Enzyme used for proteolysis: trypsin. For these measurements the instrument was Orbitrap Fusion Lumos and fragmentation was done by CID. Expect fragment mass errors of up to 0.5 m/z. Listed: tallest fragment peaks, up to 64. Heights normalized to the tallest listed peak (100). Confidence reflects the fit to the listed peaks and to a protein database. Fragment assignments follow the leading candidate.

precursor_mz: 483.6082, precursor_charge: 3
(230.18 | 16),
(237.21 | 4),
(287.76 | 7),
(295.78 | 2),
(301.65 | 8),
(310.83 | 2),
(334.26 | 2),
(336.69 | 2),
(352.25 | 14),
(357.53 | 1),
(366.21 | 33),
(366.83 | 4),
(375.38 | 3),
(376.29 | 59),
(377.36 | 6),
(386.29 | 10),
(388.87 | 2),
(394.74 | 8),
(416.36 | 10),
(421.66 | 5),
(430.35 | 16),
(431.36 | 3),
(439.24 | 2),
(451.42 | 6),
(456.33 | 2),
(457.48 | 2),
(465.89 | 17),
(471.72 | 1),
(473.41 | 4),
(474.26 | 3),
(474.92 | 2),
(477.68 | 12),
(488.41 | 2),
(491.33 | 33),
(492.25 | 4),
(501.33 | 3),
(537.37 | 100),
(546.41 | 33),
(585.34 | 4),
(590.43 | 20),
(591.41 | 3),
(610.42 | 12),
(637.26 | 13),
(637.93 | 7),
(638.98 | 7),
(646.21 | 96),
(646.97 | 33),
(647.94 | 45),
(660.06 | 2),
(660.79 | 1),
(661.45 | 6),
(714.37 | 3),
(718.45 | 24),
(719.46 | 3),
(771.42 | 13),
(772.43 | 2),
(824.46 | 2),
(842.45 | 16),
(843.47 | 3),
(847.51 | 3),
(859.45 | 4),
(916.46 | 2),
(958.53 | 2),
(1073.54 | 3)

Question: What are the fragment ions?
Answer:
  301.65 b3++
  366.21 b4++
  376.29 y1
  377.36 y1 M+1
  394.74 b5++
  430.35 b6++
  456.33 b2-NH3
  477.68 p-H2O+++
  491.33 y2
  492.25 y2 M+1
  537.37 b8++
  585.34 b3-NH3
  590.43 y3
  591.41 y3 M+1
  661.45 y4
  714.37 b4-NH3
  718.45 y5
  719.46 y5 M+1
  771.42 b5-NH3
  772.43 b5-NH3 M+1
  842.45 b6-NH3
  843.47 b6-NH3 M+1
  847.51 y6
  859.45 b6
  1073.54 b8

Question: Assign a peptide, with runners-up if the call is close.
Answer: [+229.1629]-SREEGAVDK[+229.1629] - 0.99

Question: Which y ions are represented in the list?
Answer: y1, y2, y3, y4, y5 and y6.

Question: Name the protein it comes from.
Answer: Condensin-2 complex subunit G2 (NCAPG2, Q86XI2), residues 696 to 704.

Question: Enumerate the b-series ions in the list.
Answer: b3, b4, b5, b6 and b8.

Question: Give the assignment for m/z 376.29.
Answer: m/z 376.29 is y1: the last residue (K), charge 1+.